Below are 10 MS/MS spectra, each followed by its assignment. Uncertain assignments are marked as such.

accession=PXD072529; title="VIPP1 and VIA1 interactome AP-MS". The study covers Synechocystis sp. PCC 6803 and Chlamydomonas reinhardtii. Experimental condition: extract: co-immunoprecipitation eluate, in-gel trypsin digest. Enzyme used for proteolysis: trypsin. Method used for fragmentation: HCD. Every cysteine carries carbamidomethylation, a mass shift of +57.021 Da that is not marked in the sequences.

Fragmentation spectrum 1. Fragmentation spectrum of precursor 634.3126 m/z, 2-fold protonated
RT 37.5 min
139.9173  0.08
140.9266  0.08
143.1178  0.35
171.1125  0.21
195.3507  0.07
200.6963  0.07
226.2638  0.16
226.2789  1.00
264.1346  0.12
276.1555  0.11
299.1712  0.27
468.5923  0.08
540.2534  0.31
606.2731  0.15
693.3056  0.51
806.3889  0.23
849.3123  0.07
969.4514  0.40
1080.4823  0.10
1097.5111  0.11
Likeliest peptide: LGAGYSGDLVCR - 0.50
Matched peaks:
y8+	969.45
a2+	143.12
y10-H2O++	540.25
b4+	299.17
y7+	806.39
b2+	171.11
y10+	1097.51
y10-NH3+	1080.48

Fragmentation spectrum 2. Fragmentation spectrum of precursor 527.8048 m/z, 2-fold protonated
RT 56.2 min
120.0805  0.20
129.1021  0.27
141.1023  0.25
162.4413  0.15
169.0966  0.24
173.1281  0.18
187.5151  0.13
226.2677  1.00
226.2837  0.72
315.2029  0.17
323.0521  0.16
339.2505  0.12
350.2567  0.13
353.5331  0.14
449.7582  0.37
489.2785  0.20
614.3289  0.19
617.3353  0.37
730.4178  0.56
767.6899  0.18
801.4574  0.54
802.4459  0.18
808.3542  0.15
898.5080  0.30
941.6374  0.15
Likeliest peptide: GVPALQLNSR - 0.95
Theoretical neutral mass: 1053.5931 Da
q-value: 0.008
Matched peaks:
y6+	730.42
y7+	801.46
y5+	617.34
y8++	449.76
y8+	898.51
a2+	129.10
y4+	489.28

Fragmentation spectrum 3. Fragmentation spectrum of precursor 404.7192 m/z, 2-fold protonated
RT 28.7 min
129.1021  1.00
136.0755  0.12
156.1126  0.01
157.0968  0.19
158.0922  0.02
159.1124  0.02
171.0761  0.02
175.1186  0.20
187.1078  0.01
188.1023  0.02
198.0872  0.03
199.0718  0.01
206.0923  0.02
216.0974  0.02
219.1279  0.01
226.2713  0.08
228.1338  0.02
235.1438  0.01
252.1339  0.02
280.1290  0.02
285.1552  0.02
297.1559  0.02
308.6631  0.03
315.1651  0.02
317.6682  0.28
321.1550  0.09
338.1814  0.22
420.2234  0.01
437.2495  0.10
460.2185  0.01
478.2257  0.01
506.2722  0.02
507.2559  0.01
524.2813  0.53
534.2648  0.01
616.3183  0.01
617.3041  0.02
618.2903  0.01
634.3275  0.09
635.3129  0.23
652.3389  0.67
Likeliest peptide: not identified

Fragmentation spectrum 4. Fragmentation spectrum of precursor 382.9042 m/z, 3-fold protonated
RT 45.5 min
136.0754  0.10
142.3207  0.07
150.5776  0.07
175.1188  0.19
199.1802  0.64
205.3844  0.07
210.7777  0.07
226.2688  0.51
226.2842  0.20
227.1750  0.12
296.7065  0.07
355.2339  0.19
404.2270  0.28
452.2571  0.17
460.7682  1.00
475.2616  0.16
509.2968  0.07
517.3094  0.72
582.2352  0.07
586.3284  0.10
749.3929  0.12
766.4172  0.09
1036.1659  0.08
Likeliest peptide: LLLLEYARR - 0.90
Theoretical neutral mass: 1145.6921 Da
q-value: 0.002
Matched peaks:
y7++	460.77
y8++	517.31
a2+	199.18
y6++	404.23
y1+	175.12
y7-NH3++	452.26
b2+	227.18
imm Y	136.08

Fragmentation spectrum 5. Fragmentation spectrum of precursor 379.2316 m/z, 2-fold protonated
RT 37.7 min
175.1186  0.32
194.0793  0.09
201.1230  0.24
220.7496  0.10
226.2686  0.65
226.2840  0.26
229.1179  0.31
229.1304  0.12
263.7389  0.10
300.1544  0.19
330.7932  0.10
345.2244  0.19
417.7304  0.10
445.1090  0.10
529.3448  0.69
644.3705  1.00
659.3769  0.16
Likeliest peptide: IDAIVAR - 0.85
Theoretical neutral mass: 756.4494 Da
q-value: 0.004
Matched peaks:
y6+	644.37
y5+	529.34
y1+	175.12
b2+	229.12
a2+	201.12
y3+	345.22
b3+	300.15
y2-NH3+	229.13

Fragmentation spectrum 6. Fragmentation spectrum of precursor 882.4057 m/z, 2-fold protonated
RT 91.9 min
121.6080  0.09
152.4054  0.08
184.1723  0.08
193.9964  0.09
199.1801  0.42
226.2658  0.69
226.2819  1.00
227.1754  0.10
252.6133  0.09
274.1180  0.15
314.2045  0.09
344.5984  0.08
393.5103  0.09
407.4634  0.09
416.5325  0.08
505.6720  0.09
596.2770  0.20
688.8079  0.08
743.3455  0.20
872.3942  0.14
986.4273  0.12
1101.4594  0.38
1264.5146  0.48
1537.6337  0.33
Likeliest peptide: unidentified

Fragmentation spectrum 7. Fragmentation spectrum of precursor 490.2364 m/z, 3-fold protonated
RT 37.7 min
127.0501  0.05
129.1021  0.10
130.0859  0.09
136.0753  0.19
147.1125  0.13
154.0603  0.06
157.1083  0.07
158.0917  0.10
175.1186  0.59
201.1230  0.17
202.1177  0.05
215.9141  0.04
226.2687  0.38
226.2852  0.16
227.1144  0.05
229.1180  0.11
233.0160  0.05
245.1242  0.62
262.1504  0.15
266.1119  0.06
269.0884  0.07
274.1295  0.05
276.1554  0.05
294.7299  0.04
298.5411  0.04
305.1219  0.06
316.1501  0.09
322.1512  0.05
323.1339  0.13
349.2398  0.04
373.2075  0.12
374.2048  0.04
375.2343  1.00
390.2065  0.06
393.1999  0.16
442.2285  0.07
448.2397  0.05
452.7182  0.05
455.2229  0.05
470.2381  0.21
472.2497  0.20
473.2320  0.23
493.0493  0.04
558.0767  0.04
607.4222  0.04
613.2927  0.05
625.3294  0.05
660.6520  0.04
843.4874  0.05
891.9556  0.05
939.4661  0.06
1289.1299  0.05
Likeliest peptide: not identified

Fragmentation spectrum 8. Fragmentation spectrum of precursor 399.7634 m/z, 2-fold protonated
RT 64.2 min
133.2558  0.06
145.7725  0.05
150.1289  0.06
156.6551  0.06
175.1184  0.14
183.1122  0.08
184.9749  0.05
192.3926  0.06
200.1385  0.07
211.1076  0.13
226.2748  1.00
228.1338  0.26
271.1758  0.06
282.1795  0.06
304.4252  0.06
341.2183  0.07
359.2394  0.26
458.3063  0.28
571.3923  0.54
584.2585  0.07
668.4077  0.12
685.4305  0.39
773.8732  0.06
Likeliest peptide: INLVALR - 0.90
Theoretical neutral mass: 797.5123 Da
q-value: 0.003
Matched peaks:
y5+	571.39
y6+	685.43
y4+	458.31
y3+	359.24
b2+	228.13
y1+	175.12
b2-NH3+	211.11
y6-NH3+	668.41
a2+	200.14
b3+	341.22
y2-NH3+	271.18

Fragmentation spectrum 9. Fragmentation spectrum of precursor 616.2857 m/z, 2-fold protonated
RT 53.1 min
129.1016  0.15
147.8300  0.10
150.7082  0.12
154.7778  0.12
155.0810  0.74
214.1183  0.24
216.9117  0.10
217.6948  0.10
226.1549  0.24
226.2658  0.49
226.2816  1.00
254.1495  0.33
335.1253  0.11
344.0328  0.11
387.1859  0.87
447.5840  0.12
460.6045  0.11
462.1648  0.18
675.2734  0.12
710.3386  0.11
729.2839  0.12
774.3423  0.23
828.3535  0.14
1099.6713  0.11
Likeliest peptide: not identified

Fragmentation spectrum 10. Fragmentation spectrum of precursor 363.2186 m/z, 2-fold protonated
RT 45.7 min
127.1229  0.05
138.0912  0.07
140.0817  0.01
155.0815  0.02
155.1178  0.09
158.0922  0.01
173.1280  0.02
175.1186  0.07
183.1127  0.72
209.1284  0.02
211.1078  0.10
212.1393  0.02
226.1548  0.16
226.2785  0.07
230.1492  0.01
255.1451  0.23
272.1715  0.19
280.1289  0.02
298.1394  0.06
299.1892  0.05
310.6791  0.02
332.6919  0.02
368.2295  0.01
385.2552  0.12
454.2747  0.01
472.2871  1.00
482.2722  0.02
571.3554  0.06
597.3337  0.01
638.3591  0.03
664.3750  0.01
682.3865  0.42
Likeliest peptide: none found